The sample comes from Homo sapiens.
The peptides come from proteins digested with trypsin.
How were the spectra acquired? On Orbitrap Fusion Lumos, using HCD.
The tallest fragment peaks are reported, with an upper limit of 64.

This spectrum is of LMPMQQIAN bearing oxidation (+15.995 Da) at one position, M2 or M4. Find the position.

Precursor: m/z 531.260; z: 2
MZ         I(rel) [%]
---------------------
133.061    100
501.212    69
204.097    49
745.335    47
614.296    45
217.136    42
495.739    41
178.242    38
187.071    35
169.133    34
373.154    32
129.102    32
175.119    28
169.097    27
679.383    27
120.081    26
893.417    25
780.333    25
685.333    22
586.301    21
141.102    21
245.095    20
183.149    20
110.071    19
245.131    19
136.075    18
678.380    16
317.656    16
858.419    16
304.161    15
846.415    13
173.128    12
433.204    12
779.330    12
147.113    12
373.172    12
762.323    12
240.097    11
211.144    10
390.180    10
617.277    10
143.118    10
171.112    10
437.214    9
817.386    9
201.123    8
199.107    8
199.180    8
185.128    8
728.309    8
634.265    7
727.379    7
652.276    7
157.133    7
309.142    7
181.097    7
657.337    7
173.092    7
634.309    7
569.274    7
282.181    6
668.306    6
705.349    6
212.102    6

ion(s): b2 at 245.131 and y7 at 817.386 | fits: M4 | does not fit: M2. Site = M4; peptide = LMPM[Oxidation]QQIAN.

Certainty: 0.99
Peaks accounted for: 133.061 = y1, 187.071 = y2-NH3, 204.097 = y2, 217.136 = a2, 245.131 = b2, 373.154 = internal-PM[Oxidation]Q, 501.212 = internal-PM[Oxidation]QQ, 614.296 = internal-PM[Oxidation]QQI, 617.277 = b5, 685.333 = internal-PM[Oxidation]QQIA, 728.309 = b6-NH3, 745.335 = b6, 817.386 = y7, 858.419 = b7